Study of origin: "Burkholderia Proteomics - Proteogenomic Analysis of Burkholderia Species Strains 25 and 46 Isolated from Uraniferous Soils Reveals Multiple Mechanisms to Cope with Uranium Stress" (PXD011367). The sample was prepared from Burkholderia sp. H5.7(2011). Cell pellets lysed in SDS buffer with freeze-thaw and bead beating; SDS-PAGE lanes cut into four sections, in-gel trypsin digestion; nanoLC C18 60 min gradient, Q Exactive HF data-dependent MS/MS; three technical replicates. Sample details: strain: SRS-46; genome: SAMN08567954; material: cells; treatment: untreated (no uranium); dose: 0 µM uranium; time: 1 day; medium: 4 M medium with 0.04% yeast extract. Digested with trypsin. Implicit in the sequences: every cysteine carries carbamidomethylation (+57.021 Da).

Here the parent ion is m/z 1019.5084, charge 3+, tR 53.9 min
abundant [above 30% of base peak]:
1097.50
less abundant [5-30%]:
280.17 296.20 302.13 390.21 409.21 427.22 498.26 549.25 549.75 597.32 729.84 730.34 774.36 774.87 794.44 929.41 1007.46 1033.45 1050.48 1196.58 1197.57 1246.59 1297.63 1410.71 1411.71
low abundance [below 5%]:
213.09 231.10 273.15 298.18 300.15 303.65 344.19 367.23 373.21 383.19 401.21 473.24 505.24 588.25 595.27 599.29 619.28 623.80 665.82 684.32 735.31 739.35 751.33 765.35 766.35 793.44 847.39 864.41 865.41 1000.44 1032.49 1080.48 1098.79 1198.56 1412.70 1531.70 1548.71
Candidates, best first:
#1 K[Carbamyl]TAEDYLGEPVTEAVITVPAYFNDSQR: 0.60
#2 [Carbamyl]-KTAEDYLGEPVTEAVITVPAYFNDSQR: 0.30
Observed mass: 3055.503 Da
Fragment ions (top candidate):
ion	m/z
TE-H2O internal	213.09
TE internal	231.10
b2	273.15
PVT-H2O internal	280.17
PVT internal	298.18
LGE internal	300.15
TAE internal	302.13
b3	344.19
GEPV internal	383.19
y3	390.21
EPVT internal	427.22
b4	473.24
PVTEA internal	498.26
y4	505.24
y9++	549.25
y9++ 13C	549.75
b5	588.25
PVTEAV internal	597.32
y5	619.28
b11++	623.80
b12-NH3++	665.82
b13-H2O++	729.84
b13-NH3++	730.34
b6	751.33
b14-H2O++	765.35
y6	766.35
b14++	774.36
b14++ 13C	774.87
b7-NH3	847.39
b7	864.41
b7 13C	865.41
y7	929.41
y8	1000.44
b9-NH3	1033.45
b9	1050.48
y9-NH3	1080.48
y9	1097.50
y10	1196.58
y10 13C	1197.57
b11	1246.59
y11	1297.63
y12	1410.71
y12 13C	1411.71